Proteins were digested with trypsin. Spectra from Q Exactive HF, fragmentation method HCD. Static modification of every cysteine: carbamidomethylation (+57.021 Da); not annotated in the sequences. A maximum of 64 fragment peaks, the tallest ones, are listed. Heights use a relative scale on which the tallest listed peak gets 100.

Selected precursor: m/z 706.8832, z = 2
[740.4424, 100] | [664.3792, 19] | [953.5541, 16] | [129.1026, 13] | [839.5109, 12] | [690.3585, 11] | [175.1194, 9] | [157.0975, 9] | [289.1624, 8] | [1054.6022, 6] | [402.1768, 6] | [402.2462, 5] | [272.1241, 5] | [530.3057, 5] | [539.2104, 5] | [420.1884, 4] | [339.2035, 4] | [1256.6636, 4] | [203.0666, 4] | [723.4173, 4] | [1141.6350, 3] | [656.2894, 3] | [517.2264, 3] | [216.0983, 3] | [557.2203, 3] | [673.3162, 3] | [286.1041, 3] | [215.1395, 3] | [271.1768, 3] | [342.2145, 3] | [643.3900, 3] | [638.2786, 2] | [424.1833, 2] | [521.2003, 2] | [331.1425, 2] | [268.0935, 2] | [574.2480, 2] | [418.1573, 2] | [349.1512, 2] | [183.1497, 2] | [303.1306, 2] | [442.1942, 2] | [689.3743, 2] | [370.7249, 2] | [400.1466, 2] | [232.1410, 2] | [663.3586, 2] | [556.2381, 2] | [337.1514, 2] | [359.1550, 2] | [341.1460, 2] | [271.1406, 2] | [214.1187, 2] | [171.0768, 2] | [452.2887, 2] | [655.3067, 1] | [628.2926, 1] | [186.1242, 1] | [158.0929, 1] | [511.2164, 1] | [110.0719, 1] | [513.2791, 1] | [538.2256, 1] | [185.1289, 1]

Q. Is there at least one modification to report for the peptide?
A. No, none to report.

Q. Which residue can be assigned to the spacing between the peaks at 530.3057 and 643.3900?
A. Delta = 113.0843; match: leucine or isoleucine (L/I) (residue mass 113.0841).

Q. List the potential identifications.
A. GVDSTNVPIQLGGR
Probability: 99%

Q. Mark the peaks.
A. [(740.4424, "y7"), (953.5541, "y9"), (129.1026, "a2"), (839.5109, "y8"), (175.1194, "y1"), (157.0975, "b2"), (289.1624, "y3"), (1054.6022, "y10"), (402.2462, "y4"), (272.1241, "b3"), (530.3057, "y5"), (339.2035, "PIQ internal"), (1256.6636, "y12"), (203.0666, "DS internal"), (723.4173, "y7-NH3"), (1141.6350, "y11"), (656.2894, "b7-NH3"), (216.0983, "TN internal"), (557.2203, "b6-NH3"), (673.3162, "b7"), (643.3900, "y6"), (574.2480, "b6"), (418.1573, "DSTN internal"), (303.1306, "STN internal"), (442.1942, "b5-H2O"), (370.7249, "y7²⁺"), (232.1410, "y2"), (556.2381, "b6-H2O"), (359.1550, "b4"), (341.1460, "b4-H2O"), (214.1187, "NV internal"), (452.2887, "PIQL internal"), (655.3067, "b7-H2O"), (186.1242, "NV-CO internal"), (158.0929, "y1-NH3"), (513.2791, "y5-NH3")]

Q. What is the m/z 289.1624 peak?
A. At m/z 289.1624: y3, corresponding to the last 3 residues (GGR), charge 1+.